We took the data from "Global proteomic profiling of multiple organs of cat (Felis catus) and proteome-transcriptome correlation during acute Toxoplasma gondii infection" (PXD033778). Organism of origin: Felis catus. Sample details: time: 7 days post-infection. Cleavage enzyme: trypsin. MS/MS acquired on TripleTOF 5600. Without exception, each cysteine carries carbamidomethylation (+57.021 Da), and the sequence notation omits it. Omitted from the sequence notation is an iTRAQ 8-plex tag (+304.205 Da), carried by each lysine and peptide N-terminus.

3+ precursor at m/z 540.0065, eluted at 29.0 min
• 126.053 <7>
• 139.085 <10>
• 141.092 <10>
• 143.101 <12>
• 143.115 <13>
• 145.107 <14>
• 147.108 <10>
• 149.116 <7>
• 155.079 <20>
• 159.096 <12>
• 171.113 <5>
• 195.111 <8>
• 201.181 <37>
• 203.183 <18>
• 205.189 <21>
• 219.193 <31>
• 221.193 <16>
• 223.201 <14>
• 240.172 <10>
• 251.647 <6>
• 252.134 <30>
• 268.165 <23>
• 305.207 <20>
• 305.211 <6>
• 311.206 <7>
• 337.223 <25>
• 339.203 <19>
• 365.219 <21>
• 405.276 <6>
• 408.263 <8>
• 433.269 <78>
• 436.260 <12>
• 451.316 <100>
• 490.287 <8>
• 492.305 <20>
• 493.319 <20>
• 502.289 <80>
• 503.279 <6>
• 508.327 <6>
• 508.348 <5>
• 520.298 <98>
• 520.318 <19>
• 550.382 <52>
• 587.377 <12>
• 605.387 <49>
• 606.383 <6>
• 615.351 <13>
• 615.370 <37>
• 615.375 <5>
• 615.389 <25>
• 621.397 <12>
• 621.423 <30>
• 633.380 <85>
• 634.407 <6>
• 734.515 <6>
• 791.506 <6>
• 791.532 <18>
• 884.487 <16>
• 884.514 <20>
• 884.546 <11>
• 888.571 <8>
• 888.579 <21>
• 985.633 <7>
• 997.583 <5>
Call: QSLPPGLAVK
Estimated confidence: 0.99
Runners-up: nothing close
PTMs: only the fixed ones | Molecular formula: C60[13C]14H128N18[15N]2O19 | Calculated mass: 1617.0075 Da | Error: -6.1 ppm | Intensity explained: 62% | Backbone bonds with an ion: 9 of 9 | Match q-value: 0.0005 | Protein: Large ribosomal subunit protein eL38 (RPL38, A0ABI8A8Q6) | Species: Felis catus
Peak assignments: 451.316 y1 +K, 550.382 y2 +V, 621.423 y3 +A, 734.515 y4 +L, 791.532 y5 +G, 888.579 y6 +P, 985.633 y7 +P, 493.319 y7^2+, 433.269 b1 +Q, 520.298 b2 +S, 633.380 b3 +L, 884.514 b6 +PPG, 997.583 b7 +L, 502.289 b2-H2O, 503.279 b2-NH3, 615.375 b3-H2O, 405.276 a1, 492.305 a2, 605.387 a3, 155.079 int. PG, 171.113 int. GL, 195.111 int. PP, 252.134 int. PPG, 268.165 int. PGL, 339.203 int. PGLA, 365.219 int. LPPG, 305.211 tag ion